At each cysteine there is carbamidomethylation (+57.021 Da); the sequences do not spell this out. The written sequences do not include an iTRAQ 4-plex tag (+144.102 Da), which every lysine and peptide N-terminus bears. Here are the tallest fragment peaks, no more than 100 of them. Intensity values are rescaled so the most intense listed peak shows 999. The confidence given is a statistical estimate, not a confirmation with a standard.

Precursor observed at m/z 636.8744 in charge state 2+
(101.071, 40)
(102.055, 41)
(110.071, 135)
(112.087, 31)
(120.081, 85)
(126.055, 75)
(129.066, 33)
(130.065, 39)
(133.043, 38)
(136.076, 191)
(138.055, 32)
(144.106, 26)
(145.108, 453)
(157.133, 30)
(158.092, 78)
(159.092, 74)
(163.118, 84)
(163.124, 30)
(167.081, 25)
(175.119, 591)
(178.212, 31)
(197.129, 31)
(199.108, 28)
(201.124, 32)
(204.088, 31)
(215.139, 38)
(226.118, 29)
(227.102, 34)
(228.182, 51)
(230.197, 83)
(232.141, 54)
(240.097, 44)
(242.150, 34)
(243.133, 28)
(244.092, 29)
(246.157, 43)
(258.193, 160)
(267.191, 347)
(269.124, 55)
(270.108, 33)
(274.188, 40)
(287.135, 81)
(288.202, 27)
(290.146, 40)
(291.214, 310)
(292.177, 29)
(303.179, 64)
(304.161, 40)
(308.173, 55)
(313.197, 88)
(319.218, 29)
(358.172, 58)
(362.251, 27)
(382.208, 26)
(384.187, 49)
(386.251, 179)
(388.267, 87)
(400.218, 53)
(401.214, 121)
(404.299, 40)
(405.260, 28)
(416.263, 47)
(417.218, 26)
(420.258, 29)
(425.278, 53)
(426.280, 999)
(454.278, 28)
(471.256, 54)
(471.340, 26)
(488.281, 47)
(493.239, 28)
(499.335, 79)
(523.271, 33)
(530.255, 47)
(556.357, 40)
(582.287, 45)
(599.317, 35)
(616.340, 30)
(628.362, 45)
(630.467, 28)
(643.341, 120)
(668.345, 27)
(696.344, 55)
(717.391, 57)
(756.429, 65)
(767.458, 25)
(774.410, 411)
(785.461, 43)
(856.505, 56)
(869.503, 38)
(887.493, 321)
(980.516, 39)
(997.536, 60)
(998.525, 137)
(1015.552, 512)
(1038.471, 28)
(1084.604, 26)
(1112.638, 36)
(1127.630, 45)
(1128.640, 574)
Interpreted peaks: 101.071 immonium Q, 102.055 immonium E, 112.087 immonium R-NH3, 145.108 whole tag, 158.092 y1-NH3, 175.119 y1, 230.197 a1, 258.193 b1, 287.135 y2-NH3, 304.161 y2, 358.172 GTQA internal, 386.251 b2, 400.218 y3-NH3, 471.256 y4-NH3, 471.340 a3, 488.281 y4, 499.335 b3, 556.357 b4, 599.317 y5-NH3, 616.340 y5, 628.362 parent-NH3++, 717.391 y6, 767.458 b6-H2O, 774.410 y7, 785.461 b6, 856.505 b7, 887.493 y8, 997.536 y9-H2O, 998.525 y9-NH3, 1015.552 y9
Peptide call: IQIGTQAIER (99%)
Modifications: only the fixed ones
Calculated monoisotopic mass: 1271.7319 Da
Intensity explained: 42%
Cleavages seen: 9 of 9
Protein match: E3 ubiquitin-protein ligase UBR4 (Ubr4, A2AN08)
Protein positions: 2352-2361
Taxon: Mus musculus
Stretches of unproven order: none

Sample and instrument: The sample derives from Mus musculus. Sample details: material: sperm; itraq mix: Cmtm4 knockout and wild type. Enzyme: trypsin. The peptides were measured on Q Exactive.